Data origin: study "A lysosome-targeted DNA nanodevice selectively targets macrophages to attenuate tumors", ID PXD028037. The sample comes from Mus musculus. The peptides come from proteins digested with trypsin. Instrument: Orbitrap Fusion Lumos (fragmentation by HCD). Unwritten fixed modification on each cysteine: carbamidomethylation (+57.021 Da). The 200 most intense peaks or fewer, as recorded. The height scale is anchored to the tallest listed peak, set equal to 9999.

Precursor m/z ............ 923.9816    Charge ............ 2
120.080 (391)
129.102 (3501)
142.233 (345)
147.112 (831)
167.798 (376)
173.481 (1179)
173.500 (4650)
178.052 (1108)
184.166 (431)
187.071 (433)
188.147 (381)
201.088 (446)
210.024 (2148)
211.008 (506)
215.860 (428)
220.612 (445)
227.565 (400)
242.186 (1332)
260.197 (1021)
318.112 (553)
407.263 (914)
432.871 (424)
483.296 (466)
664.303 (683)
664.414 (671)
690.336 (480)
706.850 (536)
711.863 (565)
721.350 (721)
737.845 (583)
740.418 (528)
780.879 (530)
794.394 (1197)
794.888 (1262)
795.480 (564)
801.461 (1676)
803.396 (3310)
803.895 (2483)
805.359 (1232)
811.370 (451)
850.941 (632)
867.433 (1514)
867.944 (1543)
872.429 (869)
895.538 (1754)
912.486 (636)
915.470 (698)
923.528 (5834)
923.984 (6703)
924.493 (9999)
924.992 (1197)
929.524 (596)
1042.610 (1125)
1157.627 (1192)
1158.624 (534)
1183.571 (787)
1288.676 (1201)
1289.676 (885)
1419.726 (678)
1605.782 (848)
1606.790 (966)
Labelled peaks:
  147.112 y1
  260.197 y2
  407.263 y3
  664.414 y6
  801.461 y7
  929.524 y8
  1042.610 y9
  1157.627 y10
  1288.676 y11
  1419.726 y12
  1605.782 y14
  803.396 y14 2+
  867.433 y15 2+
  242.186 b2
  690.336 b6
  805.359 b7
  1183.571 b10
  664.303 b12 2+
  794.394 b14 2+
  850.941 b15 2+
  129.102 y1-H2O
  912.486 y8-NH3
  711.863 b13-H2O 2+
  915.470 precursor-NH3 2+
  923.984 precursor 2+
  187.071 int GE
  318.112 int GEM
  120.080 imm F
  803.895 y14 2+ isotope
  924.493 precursor 2+ isotope
  924.992 precursor 2+ 2nd isotope
  1158.624 y10 isotope
  1289.676 y11 isotope
  1606.790 y14 isotope
Leading candidate: LKGEMMDLQHGSLFLK (prob. 99%)
Monoisotopic mass: 1845.9481 Da | Error: +0.3 ppm | Share of listed intensity explained: 64% | Backbone bonds with an ion: 13 of 15 | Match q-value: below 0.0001 | From protein: L-lactate dehydrogenase A chain (Ldha, P06151) | Protein positions: 58-73 | Protein's organism: Mus musculus | Neutral mass: 1845.949 Da